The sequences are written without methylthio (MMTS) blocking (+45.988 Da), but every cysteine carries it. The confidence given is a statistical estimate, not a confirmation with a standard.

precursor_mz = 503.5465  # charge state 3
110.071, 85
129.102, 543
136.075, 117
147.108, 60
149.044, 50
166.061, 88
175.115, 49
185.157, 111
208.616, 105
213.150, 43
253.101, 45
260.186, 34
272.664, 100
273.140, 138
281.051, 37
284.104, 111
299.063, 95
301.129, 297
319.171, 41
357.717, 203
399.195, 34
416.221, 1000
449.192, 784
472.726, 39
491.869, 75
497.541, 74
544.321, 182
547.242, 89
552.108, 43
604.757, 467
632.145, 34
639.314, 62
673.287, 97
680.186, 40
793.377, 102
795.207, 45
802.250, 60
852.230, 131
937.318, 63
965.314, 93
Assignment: YHDCDDGIKPGSR - secure, 99%
Calculated monoisotopic mass: 1507.6184 Da
Precursor error: -0.5 ppm
Explained intensity: 69%
Order not shown by the fragments: C4-D5, G11-R13
Assigned peaks:
110.071, 85 = imm. H
129.102, 543 = ?
136.075, 117 = imm. Y
147.108, 60 = ?
149.044, 50 = ?
166.061, 88 = ?
175.115, 49 = ?
185.157, 111 = ?
208.616, 105 = y4++
213.150, 43 = ?
253.101, 45 = ?
260.186, 34 = ?
272.664, 100 = y5++
273.140, 138 = ?
281.051, 37 = ?
284.104, 111 = ?
299.063, 95 = ?
301.129, 297 = b2+
319.171, 41 = y3+
357.717, 203 = y7++
399.195, 34 = y4-NH3+
416.221, 1000 = y4+
449.192, 784 = y12+++
472.726, 39 = ?
491.869, 75 = ?
497.541, 74 = precursor-H2O+++
544.321, 182 = y5+
547.242, 89 = y10++
552.108, 43 = ?
604.757, 467 = y11++
632.145, 34 = ?
639.314, 62 = ?
673.287, 97 = y12++
680.186, 40 = b5+
793.377, 102 = ?
795.207, 45 = b6+
802.250, 60 = ?
852.230, 131 = b7+
937.318, 63 = a8+
965.314, 93 = b8+

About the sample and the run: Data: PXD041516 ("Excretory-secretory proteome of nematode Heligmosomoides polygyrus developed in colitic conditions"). Species sampled: Heligmosomoides polygyrus bakeri. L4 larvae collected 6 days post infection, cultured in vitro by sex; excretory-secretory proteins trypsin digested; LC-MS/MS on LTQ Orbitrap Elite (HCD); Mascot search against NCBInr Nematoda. Sample details: material: excretory-secretory products; time: L4 stage (6 days post infection). The protein sample was treated with trypsin for digestion. These spectra were measured on LTQ Orbitrap Elite.